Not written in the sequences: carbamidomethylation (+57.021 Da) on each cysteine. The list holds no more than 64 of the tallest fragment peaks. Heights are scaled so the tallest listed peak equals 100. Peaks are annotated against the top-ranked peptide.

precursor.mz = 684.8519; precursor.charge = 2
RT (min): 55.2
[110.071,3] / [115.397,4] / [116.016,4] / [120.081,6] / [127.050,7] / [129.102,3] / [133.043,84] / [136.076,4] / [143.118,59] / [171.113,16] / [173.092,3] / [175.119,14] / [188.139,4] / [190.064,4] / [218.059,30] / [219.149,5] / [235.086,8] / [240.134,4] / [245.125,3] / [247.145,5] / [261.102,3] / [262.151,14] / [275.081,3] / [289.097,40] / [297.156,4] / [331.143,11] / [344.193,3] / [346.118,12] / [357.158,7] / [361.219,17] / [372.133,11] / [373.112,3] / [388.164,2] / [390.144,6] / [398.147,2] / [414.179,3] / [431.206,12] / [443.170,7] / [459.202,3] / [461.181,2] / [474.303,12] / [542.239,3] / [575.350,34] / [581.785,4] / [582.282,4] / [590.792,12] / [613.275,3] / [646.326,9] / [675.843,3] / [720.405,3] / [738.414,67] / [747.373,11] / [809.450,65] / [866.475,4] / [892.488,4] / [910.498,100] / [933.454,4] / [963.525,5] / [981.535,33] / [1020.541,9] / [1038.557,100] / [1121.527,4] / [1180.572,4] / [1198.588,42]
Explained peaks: {"175.12": "y1 +R", "262.15": "y2 +S", "361.22": "y3 +V", "474.30": "y4 +I", "575.35": "y5 +T", "738.41": "y6 +Y", "809.45": "y7 +A", "910.50": "y8 +T", "981.54": "y9 +A", "1038.56": "y10 +G", "1198.59": "y11 +C", "171.11": "b2 +GI", "331.14": "b3 +C", "388.16": "b4 +G", "459.20": "b5 +A", "245.13": "y2-NH3", "344.19": "y3-NH3", "720.41": "y6-H2O", "892.49": "y8-H2O", "963.53": "y9-H2O", "1020.54": "y10-H2O", "1180.57": "y11-H2O", "590.79": "y11-H2O^2", "542.24": "b6-H2O", "613.28": "b7-H2O", "143.12": "a2", "431.21": "a5", "675.84": "p-H2O^2", "173.09": "int AT", "190.06": "int CG-CO", "218.06": "int CG", "289.10": "int CGA", "390.14": "int CGAT", "133.04": "imm. C(cam)", "136.08": "imm. Y"}
Likeliest peptide: GICGATAYTIVSR
Est. probability: 99%
Close rivals: -
Chemical formula: C58H97N17O19S | Precursor error: +1.8 ppm | Intensity explained: 85% | Bonds covered: 11 of 12 | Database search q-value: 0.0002 | Precursor neutral mass: 1367.689 Da
Probably mixed in: VFTSWTGGGAAASR [z=2] - b2 247.15, y8 646.33, y9 747.37, y10 933.45, y12 1121.53

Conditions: The proteins underwent trypsin digestion. The peptide ions were fragmented by HCD; the mass spectrometer was Orbitrap Exploris 480.